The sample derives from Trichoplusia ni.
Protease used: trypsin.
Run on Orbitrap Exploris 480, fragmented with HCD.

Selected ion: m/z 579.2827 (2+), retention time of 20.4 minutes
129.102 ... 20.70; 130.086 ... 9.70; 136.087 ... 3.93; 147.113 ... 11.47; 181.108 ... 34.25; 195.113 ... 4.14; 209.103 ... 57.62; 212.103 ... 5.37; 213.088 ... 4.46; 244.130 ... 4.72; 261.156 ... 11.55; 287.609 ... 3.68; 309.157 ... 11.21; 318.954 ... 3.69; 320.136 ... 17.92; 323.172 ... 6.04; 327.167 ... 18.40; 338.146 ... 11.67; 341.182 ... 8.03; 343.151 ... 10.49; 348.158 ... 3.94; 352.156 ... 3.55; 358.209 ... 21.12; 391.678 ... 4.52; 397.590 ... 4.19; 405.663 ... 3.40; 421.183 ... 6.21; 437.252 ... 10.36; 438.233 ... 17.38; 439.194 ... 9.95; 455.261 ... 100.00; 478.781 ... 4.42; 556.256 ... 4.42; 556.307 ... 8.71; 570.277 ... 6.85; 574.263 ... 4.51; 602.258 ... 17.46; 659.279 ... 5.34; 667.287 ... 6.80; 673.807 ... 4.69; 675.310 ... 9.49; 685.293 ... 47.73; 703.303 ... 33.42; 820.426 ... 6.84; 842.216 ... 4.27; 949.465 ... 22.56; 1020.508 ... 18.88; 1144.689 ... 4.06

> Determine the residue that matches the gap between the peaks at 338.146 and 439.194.
Gap 101.048: threonine (T), residue mass 101.048.

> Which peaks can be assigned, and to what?
y1 147.113; y2 261.156; y3 358.209; y4 455.261; y5 556.307; y7 820.426; y8 949.465; y9 1020.508; b2 209.103; b3 338.146; b4 439.194; b5 602.258; b6 703.303; b6^2+ 352.156; y1-H2O 129.102; y1-NH3 130.086; y2-NH3 244.130; y3-NH3 341.182; y4-H2O 437.252; y4-NH3 438.233; b3-H2O 320.136; b4-H2O 421.183; b6-H2O 685.293; b6-H2O^2+ 343.151; b7-H2O^2+ 391.678; a2 181.108; a5 574.263; a6 675.310; precursor-H2O^2+ 570.277; PP internal 195.113; PN internal 212.103; PPN internal 309.157

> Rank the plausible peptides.
HAETYTPPNK (confidence 99%)

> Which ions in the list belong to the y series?
y1, y2, y3, y4, y5, y7, y8 and y9.

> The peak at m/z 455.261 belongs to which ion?
m/z 455.261 is identified as y4, representing the last 4 residues (PPNK), charge 1+.